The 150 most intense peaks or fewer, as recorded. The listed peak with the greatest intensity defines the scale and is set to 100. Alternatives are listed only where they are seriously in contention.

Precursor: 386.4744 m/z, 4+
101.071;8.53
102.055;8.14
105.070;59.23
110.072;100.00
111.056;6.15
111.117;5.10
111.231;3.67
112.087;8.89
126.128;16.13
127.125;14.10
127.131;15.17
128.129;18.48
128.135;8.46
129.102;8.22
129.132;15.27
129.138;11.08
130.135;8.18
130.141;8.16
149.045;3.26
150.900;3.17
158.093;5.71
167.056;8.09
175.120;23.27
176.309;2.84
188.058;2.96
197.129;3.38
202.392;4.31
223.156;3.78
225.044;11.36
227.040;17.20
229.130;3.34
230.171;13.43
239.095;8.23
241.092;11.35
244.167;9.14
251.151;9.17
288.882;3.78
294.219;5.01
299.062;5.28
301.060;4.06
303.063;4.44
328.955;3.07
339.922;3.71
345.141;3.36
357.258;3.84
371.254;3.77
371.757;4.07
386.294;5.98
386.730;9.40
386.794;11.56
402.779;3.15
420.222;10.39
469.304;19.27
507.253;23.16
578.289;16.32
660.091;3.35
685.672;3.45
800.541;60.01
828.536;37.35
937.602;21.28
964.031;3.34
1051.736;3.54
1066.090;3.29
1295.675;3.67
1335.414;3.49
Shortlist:
#1 [TMT6plex]-K[TMT6plex]PGSHASSSAR	99%
Elemental formula: C59[13C]8H113N19[15N]2O20 | Explained intensity: 57% | Bond coverage: 7 of 10 | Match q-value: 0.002 | Source protein: Splicing factor, arginine/serine-rich 19 (SCAF1, Q9H7N4) | Protein positions: 561-571 | Organism: Homo sapiens | Precursor neutral mass: 1541.868 Da | Residues the ladder does not order: P2-G3, S8-A10
Peak annotations:
- imm H, 110.072
- imm R-17, 112.087
- reporter, 126.128
- reporter, 127.125
- reporter, 127.131
- reporter, 128.129
- reporter, 128.135
- reporter, 129.132
- reporter, 129.138
- reporter, 130.135
- reporter, 130.141
- y1-17, 158.093
- y1, 175.120
- y2-17, 229.130
- whole tag, 230.171
- b1^2, 294.219
- b3^2, 371.254
- y4, 420.222
- y5, 507.253
- y6, 578.289
- a4, 800.541
- b4, 828.536

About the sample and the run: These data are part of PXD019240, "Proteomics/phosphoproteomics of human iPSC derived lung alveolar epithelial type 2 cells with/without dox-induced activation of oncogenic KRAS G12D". Biological source: Homo sapiens. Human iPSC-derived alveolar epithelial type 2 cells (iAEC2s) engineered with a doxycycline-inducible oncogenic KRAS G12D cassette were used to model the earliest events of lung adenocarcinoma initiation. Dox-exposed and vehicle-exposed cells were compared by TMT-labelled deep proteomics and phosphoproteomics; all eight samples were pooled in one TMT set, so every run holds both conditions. Experimental condition: strain: iPSC line with NKX2-1 GFP and SFTPC tdTomato reporters; material: iPSC-derived alveolar epithelial type 2 cells; genotype: doxycycline-inducible KRAS G12D in AAVS1; extract: whole proteome; tmt mix: doxycycline vs vehicle. Protein digestion was performed with trypsin. Run on Q Exactive HF-X. Note that fragments of known charge are reported as if singly charged.